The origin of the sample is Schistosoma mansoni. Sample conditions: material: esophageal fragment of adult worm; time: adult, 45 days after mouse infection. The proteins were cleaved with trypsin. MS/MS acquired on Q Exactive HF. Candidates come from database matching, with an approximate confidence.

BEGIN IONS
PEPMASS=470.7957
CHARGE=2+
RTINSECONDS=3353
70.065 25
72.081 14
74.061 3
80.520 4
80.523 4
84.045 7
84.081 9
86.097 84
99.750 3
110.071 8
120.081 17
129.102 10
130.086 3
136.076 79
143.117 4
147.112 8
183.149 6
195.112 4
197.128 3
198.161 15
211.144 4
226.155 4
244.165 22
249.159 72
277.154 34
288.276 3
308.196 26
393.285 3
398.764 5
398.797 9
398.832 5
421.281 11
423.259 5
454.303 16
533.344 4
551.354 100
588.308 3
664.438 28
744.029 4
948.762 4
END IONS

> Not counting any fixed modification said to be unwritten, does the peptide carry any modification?
None.

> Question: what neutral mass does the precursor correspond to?
Computed: 939.577 Da. Method: (m/z − 1.00728) × 2.

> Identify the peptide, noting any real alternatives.
#1 YLLPPLPK, probability 99%

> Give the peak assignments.
y(5)+	551.354
immonium L/I	86.097
immonium Y	136.076
a(2)+	249.159
b(2)+	277.154
y(6)+	664.438
internal-LPP	308.196
immonium P	70.065
y(2)+	244.165
y(4)+	454.303
internal-LLPP	421.281
y(1)-H2O+	129.102
immonium K-NH3	84.081
y(1)+	147.112
internal-LP-CO	183.149
internal-PP	195.112
y(2)-H2O+	226.155
internal-LP	211.144
y(1)-NH3+	130.086

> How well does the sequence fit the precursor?
m/z calculated: 470.7969. Resulting error: -2.6 ppm.

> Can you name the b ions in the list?
b2.